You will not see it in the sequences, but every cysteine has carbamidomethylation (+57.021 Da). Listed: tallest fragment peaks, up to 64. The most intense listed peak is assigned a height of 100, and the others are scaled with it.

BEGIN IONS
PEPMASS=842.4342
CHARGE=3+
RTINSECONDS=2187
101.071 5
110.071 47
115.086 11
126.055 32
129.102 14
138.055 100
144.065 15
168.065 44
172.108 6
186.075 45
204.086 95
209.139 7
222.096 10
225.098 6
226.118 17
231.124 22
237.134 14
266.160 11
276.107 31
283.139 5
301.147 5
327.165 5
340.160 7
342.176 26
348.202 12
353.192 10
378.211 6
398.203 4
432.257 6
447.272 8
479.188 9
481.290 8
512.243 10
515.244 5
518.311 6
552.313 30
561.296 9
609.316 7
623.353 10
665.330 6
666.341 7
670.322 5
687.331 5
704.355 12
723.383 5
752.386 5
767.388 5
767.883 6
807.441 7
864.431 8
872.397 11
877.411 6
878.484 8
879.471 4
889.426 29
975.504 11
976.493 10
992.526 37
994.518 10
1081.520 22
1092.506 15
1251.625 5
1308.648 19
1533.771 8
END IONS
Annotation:
imm(H)	110.071
b9	992.526
y5	552.313
y3	342.176
y10	1081.520
y13	1308.648
int. PIH	348.202
b2	266.160
b9-NH3	975.504
y9-H2O	976.493
y6	623.353
b3	353.192
int. PTQAN	512.243
y15	1533.771
b4	481.290
int. PIHV	447.272
b8	878.484
b7	807.441
b13 2+	666.341
b11 2+	609.316
int. NPQ	340.160
y15 2+ iso1	767.883
y12	1251.625
y7	752.386
imm(Q)	101.071
int. ANP	283.139
y15 2+	767.388
int. PTQ	327.165
int. PTQA	398.203
Top candidate: KHSKPTQANPQGGISNQEAPIHVS
Probability correct: 0.99
Elemental formula: C107H173N35O36
Theoretical neutral mass: 2524.2782 Da
Mass error: +1.0 ppm
Share of listed intensity explained: 36%
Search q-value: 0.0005
Protein: Large ribosomal subunit protein uL24 (rplX, P0CI78)
Organism: Bacillus subtilis
Order taken from the database: K1-H2, P5-Q7, P10-Q11, S15-Q17, P20-I21, H22-S24

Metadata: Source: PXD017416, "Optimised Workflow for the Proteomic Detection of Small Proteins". This sample is of Bacillus subtilis subsp. subtilis str. 168 origin. Conditions of this sample: strain: 168 trp+; material: cells (intracellular proteins); extract: Lys-C digest; method: Q Exactive, HCD. Precursor fragmentation: HCD.